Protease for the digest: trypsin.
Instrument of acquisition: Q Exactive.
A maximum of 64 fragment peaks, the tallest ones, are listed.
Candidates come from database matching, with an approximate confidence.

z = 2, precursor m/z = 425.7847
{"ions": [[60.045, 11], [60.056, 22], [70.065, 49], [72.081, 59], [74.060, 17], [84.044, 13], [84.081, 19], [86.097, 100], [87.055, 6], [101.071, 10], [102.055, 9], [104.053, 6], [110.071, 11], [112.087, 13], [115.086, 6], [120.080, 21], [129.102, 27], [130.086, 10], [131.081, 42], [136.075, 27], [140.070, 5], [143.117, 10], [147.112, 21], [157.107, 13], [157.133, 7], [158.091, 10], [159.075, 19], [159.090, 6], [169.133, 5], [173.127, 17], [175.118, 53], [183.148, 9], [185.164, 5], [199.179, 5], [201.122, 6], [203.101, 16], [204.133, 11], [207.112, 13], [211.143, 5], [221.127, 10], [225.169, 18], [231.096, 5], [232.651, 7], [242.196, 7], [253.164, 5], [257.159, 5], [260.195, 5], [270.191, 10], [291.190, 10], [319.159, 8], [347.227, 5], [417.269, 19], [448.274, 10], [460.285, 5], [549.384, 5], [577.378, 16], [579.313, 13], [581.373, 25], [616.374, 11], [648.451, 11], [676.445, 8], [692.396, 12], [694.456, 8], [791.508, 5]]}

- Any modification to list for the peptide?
  The answer is no.

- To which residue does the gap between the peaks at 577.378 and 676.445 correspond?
  The step is 99.067; valine (V) has residue mass 99.068 and matches it.

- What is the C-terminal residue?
  R (arginine).

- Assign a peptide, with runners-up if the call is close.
  RLPPLVR
Est. probability: 0.99
Not ruled out: nothing close

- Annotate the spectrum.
  y1 = 175.118; y5 = 581.373; y5(2+) = 291.190; y6 = 694.456; b2 = 270.191; b4(2+) = 232.651; b5 = 577.378; b6 = 676.445; y1-H2O = 157.107; y1-NH3 = 158.091; y2-NH3 = 257.159; b2-NH3 = 253.164; a2 = 242.196; a5 = 549.384; a6 = 648.451; prec-NH3(2+) = 417.269; LP-CO internal = 183.148; LP internal = 211.143; imm. P = 70.065; imm. V = 72.081; imm. L/I = 86.097; imm. R-NH3 = 112.087

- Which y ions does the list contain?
  y1, y5 and y6.

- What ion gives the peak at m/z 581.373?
  m/z 581.373 = y5; the last 5 residues (PPLVR), charge 1+.